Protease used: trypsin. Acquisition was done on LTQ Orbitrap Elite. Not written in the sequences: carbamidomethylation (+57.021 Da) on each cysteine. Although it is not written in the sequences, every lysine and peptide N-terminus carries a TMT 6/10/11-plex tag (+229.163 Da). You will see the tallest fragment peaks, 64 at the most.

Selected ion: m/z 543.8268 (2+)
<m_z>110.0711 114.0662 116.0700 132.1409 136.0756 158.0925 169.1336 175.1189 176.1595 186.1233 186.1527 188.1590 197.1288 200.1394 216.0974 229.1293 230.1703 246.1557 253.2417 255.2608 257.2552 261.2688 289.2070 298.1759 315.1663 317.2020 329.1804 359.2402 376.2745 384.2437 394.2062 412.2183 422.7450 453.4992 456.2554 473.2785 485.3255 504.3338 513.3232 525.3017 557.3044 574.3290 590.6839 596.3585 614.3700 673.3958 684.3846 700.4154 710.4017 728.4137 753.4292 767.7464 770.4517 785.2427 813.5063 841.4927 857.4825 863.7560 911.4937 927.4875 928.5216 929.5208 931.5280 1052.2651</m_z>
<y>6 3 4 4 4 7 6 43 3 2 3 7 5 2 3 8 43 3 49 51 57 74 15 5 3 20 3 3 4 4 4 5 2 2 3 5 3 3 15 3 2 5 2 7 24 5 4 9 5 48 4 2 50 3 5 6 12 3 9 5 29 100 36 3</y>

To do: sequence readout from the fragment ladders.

Precursor neutral mass is 1085.639 Da (m/z 543.8268, charge state 2+).

For the y series, read from the C-terminus and start from water plus a proton (19.018):
y1 175.1189: +156.1011 = R
y2 246.1557: +71.0368 = A
y3 359.2402: +113.0845 = L/I
y4 473.2785: +114.0383 = N
y5 574.3290: +101.0505 = T
y6 673.3958: +99.0668 = V
y7 770.4517: +97.0559 = P
The whole peptide (MH+) lies 316.19 above the last y ion, matching S with the terminal +229.16

Take a proton (1.007) as the start and read the b series from the N-terminus:
b1 317.2020: +316.1947 = S with the terminal +229.16
b3 513.3232: +196.1212 = a gap (could be P + V, in either order)
b4 614.3700: +101.0468 = T
b5 728.4137: +114.0437 = N
b6 841.4927: +113.0790 = L/I
Gap between the last b ion and the whole peptide (MH+, less water): 227.14 = a gap (could be A + R, or L/I + N, or Q + V, in either order)

The matched peptide reads SPVTNIAR and has a calculated mass of 1085.640 Da. Telling L from I takes more than these masses.

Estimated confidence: confident, 99%
Labelled peaks: 158.0925 is y1-NH3 | 175.1189 is y1 | 229.1293 is y2-NH3 | 230.1703 is intact tag | 246.1557 is y2 | 289.2070 is a1 | 298.1759 is internal-PVT | 315.1663 is internal-VTN | 317.2020 is b1 | 329.1804 is internal-TNI | 359.2402 is y3 | 412.2183 is internal-PVTN | 456.2554 is y4-NH3 | 473.2785 is y4 | 485.3255 is a3 | 513.3232 is b3 | 525.3017 is internal-PVTNI | 557.3044 is y5-NH3 | 574.3290 is y5 | 596.3585 is b4-H2O | 614.3700 is b4 | 673.3958 is y6 | 700.4154 is a5 | 710.4017 is b5-H2O | 728.4137 is b5 | 753.4292 is y7-NH3 | 770.4517 is y7 | 813.5063 is a6 | 841.4927 is b6